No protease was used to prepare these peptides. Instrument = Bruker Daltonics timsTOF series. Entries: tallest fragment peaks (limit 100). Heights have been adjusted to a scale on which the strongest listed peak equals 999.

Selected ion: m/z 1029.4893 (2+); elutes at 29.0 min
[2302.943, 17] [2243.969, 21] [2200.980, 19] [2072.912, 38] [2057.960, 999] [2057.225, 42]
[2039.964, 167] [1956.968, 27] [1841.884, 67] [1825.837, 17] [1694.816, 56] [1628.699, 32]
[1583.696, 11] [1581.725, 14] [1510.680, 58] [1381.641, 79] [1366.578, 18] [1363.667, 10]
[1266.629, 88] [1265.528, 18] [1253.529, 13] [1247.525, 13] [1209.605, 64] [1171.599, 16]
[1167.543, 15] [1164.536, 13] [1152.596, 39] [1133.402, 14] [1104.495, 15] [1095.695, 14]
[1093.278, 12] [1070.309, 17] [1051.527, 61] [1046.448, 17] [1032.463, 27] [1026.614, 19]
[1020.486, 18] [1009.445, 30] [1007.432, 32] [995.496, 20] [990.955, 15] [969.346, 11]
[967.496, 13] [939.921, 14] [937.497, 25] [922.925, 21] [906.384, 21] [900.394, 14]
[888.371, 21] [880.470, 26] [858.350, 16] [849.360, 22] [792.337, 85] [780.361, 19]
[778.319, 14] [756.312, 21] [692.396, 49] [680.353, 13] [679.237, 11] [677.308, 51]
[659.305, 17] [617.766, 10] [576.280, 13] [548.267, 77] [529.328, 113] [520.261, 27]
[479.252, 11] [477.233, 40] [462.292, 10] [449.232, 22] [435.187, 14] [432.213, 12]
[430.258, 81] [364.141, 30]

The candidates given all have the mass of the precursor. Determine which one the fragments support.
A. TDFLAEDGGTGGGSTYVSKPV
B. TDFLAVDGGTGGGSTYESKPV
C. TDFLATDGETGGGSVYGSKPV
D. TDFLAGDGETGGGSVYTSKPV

The peptide is TDFLAEDGGTGGGSTYVSKPV (A). For the b and y ions, the match counts are 25 for A, 11 for B, 10 for C and 17 for D.

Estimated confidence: confident, 99%
Assigned peaks:
m/z 364.141: b3
m/z 430.258: y4
m/z 449.232: a4
m/z 477.233: b4
m/z 529.328: y5
m/z 548.267: b5
m/z 659.305: b6-H2O
m/z 677.308: b6
m/z 692.396: y6
m/z 792.337: b7
m/z 849.360: b8
m/z 880.470: y8
m/z 888.371: b9-H2O
m/z 906.384: b9
m/z 937.497: y9
m/z 1007.432: b10
m/z 1020.486: precursor-H2O 2+
m/z 1046.448: b11-H2O
m/z 1051.527: y11
m/z 1152.596: y12
m/z 1209.605: y13
m/z 1247.525: b14-H2O
m/z 1265.528: b14
m/z 1266.629: y14
m/z 1363.667: y15-H2O
m/z 1366.578: b15
m/z 1381.641: y15
m/z 1510.680: y16
m/z 1581.725: y17
m/z 1628.699: b17
m/z 1694.816: y18
m/z 1825.837: b19-H2O
m/z 1841.884: y19
m/z 2057.960: precursor